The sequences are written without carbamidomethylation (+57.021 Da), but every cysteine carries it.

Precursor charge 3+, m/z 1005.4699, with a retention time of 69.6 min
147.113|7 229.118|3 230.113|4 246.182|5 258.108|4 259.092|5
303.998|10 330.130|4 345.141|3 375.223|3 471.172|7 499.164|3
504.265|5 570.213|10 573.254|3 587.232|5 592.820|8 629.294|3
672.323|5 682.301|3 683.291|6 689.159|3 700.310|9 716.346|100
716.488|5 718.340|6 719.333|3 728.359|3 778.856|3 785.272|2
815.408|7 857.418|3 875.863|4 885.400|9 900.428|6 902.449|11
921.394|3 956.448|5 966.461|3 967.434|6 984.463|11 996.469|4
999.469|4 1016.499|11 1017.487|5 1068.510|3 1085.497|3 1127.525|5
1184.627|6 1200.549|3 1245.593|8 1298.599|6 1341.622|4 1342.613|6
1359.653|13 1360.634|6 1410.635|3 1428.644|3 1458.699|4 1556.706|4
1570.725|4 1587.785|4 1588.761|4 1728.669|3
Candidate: QEEEALGQVTDQVEVNTQNSVPDEEVK (0.99)
Mods: none | Molecular formula: C124H200N34O53 | Precursor error: -4.0 ppm | Bond coverage: 18 of 26 | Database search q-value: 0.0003 | Order not shown by the fragments: Q1-E2, E3-A5, G7-Q8, Q12-E14, T17-Q18, P22-D23
Peak identities:
- 716.346: y6
- 1359.653: y12
- 902.449: y8
- 1016.499: y9
- 984.463: b9
- 570.213: b5-NH3
- 885.400: b8
- 700.310: b6
- 1245.593: y11
- 147.113: y1
- 471.172: PDEE internal
- 815.408: y7
- 967.434: b9-NH3
- 683.291: b6-NH3
- 1342.613: y12-NH3
- 587.232: b5
- 246.182: y2
- 259.092: EE internal
- 504.265: y4
- 956.448: y17-H2O²⁺
- 672.323: a6
- 1127.525: y10-NH3
- 1458.699: y13
- 330.130: EEA internal
- 230.113: a2
- 258.108: b2
- 999.469: precursor-H2O³⁺
- 1556.706: b14
- 1341.622: y12-H2O
- 1570.725: y14-NH3
- 375.223: y3
- 229.118: VE internal
- 1200.549: b11
- 1410.635: b13-NH3
- 1085.497: b10
- 682.301: b6-H2O
- 966.461: b9-H2O
- 499.164: b4-NH3
- 345.141: TDQ internal

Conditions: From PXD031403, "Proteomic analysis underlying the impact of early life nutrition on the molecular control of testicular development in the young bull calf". Biological source: Bos taurus. For digestion, trypsin was used. Acquired on Q Exactive with HCD.